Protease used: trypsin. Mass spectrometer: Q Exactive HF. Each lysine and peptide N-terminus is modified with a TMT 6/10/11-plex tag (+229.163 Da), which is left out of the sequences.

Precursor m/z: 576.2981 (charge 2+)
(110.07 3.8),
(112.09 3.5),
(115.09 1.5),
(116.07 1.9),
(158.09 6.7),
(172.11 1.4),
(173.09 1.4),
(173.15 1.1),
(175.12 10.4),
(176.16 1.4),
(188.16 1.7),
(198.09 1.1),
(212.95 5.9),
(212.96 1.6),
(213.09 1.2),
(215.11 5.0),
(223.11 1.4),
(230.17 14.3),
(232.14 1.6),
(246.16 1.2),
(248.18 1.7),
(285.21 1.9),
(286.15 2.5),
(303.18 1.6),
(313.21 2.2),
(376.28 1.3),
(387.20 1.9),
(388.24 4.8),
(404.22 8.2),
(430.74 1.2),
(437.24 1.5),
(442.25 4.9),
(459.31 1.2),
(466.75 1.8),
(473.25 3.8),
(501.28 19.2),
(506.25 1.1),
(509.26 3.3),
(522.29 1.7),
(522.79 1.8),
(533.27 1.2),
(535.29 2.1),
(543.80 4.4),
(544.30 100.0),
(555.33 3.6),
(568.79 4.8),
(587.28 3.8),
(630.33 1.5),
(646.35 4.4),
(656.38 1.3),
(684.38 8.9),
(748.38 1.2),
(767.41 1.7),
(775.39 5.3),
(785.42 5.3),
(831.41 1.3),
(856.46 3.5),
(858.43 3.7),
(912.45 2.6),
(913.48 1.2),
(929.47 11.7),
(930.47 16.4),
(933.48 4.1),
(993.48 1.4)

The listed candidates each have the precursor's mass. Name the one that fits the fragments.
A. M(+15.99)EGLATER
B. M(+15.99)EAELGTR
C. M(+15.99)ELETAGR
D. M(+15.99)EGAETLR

The answer is C, M(+15.99)ELETAGR. Matched b and y ions per candidate: 4 for A, 4 for B, 9 for C and 4 for D.

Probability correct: 99%
Peak assignments: y1 175.12, y2 232.14, y3 303.18, y4 404.22, y5 533.27, y6 646.35, y7 775.39, b2 506.25, b4 748.38, y1-NH3 158.09, y2-NH3 215.11, y3-NH3 286.15, y4-NH3 387.20, b2-CH4SO 442.25, b3-CH4SO 555.33, b4-CH4SO 684.38, b5-CH4SO 785.42, b5-H2O 831.41, b6-CH4SO 856.46, b7-CH4SO 913.48, precursor-CH4SO^2+ 544.30, imm R-NH3 112.09, tag ion 230.17